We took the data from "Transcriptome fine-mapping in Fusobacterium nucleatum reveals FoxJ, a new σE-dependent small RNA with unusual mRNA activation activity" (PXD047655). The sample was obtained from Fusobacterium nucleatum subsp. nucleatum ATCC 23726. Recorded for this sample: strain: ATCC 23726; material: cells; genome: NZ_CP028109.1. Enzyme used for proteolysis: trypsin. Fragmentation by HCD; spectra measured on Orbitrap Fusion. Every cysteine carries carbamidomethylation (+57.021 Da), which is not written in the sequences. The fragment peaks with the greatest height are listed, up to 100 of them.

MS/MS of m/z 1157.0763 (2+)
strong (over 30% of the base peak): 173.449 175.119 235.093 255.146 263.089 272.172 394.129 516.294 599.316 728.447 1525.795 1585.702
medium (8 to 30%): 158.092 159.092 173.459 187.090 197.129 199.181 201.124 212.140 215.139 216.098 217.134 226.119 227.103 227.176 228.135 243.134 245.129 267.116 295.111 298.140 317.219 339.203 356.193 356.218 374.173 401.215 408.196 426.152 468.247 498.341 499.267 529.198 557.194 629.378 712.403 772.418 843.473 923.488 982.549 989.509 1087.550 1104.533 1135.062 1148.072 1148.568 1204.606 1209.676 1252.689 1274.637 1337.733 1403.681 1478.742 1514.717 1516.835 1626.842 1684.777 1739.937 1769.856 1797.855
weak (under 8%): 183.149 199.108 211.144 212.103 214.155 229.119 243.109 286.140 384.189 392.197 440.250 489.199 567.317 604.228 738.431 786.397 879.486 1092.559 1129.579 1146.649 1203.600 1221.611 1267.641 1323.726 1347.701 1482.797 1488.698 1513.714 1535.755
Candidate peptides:
1. MMMYLTGMQNIRDVIPFPR	0.99
Calculated mass: 2312.1302 Da
Backbone bonds with an ion: 9 of 18
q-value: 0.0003
Protein: Asparagine--tRNA ligase (asnS, Q8RH70)
Residues: 436-454
Organism: Fusobacterium nucleatum
Order not fixed by the main ion series: L5-R12, P16-F17
Fragment matches: 158.092 [y_1-NH3]; 175.119 [y_1]; 183.149 [internal-IP-CO]; 197.129 [internal-LT-H2O]; 211.144 [internal-IP]; 215.139 [internal-LT]; 217.134 [internal-PF-CO]; 228.135 [internal-NI]; 235.093 [a_2]; 243.109 [internal-QN]; 245.129 [internal-PF]; 255.146 [y_2-NH3]; 263.089 [b_2]; 267.116 [internal-MY-CO]; 272.172 [y_2]; 295.111 [internal-MY]; 356.193 [internal-QNI]; 394.129 [b_3]; 408.196 [internal-MYL]; 426.152 [internal-MMY]; 499.267 [y_4-NH3]; 516.294 [y_4]; 529.198 [a_4]; 557.194 [b_4]; 629.378 [y_5]; 728.447 [y_6]; 843.473 [y_7]; 982.549 [y_8-NH3]; 1148.072 [precursor-H2O 2+]; 1148.568 [precursor-NH3 2+]; 1209.676 [y_10-NH3]; 1337.733 [y_11-NH3]; 1525.795 [y_13-NH3]; 1585.702 [b_13]; 1626.842 [y_14-NH3]; 1684.777 [b_14]; 1739.937 [y_15-NH3]; 1769.856 [a_15]; 1797.855 [b_15]